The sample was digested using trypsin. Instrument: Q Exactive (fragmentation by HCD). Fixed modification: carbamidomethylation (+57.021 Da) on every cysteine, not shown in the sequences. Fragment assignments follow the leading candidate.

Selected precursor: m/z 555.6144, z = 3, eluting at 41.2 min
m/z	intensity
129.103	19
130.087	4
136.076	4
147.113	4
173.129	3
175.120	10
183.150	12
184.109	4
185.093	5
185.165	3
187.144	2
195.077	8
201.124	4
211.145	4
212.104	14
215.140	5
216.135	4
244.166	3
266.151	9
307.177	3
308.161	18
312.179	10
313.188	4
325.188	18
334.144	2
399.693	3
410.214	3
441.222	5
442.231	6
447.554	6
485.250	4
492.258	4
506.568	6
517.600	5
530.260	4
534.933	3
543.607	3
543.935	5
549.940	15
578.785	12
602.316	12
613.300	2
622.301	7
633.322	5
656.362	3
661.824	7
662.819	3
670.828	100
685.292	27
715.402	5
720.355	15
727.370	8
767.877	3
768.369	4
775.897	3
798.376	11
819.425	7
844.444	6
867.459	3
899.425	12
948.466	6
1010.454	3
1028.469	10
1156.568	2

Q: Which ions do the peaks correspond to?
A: y1 (175.120); y2 (312.179); y3 (441.222); y5 (685.292); y6 (798.376); y6++ (399.693); y7 (899.425); y8 (1028.469); y9 (1156.568); y9++ (578.785); y10++ (622.301); y11++ (670.828); y11+++ (447.554); y12++ (727.370); y12+++ (485.250); y13++ (775.897); y13+++ (517.600); b2 (212.104); b3 (325.188); b8 (867.459); y5-H2O++ (334.144); y8-H2O (1010.454); y10-H2O++ (613.300); y11-H2O++ (661.824); b2-NH3 (195.077); b3-H2O (307.177); b3-NH3 (308.161); a2 (184.109); prec-NH3+++ (549.940); internal PL-CO (183.150); internal PS (185.093); internal TI-CO (187.144); internal PL (211.145); internal TI (215.140); internal SK (216.135); internal PSK (313.188); internal PSKE (442.231); internal PSKETI (656.362)

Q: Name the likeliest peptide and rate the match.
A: NPLPSKETIEDEHR (confidence 99%)